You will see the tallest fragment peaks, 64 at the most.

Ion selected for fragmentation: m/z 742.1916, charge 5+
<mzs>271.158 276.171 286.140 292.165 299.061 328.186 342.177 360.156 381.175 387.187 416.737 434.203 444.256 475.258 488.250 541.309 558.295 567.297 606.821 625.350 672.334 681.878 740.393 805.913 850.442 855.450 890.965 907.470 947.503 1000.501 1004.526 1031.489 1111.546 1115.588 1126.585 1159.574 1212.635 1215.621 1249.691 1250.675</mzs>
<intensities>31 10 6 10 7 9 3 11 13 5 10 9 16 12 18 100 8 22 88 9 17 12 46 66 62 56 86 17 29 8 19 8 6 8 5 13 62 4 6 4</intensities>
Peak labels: 444.256 = y4, 541.309 = y5 +P, 271.158 = y5++, 416.737 = y7++ +YK, 1115.588 = y10 +PAD, 558.295 = y10++, 1212.635 = y11 +P, 606.821 = y11++, 850.442 = y15++, 567.297 = y15+++, 907.470 = y16++ +N, 1249.691 = b10, 625.350 = b10++, 740.393 = b12++ +TE, 805.913 = b13++ +M, 855.450 = b14++ +V, 890.965 = b15++ +A, 1004.526 = b17++ +LN, 276.171 = int. FK, 292.165 = int. YK, 360.156 = int. EMV, 381.175 = int. PPAD, 488.250 = int. PDFK, 672.334 = int. PPADYK
Best hit: KLEEERHTLITEMVALNPDFKPPADYKPPATR
Match confidence: very likely
Modified residues: none; Formula: C166H264N44O50S; Theoretical neutral mass: 3705.9189 Da; Explained intensity: 85%; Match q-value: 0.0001; Source protein: Splicing factor 1 (Sf1, Q64213); Position in protein: 104-135; Species: Mus musculus; Neutral mass: 3705.922 Da; Order not shown by the fragments: K1-I10, T11-E12, P18-K21, P23-D25, Y26-K27, P29-R32

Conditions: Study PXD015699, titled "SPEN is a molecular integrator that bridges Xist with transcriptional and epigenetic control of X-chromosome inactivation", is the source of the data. Sampled organism(s): Mus musculus. Digestion: trypsin. Instrument used: Q Exactive HF-X. Fragmentation used: HCD.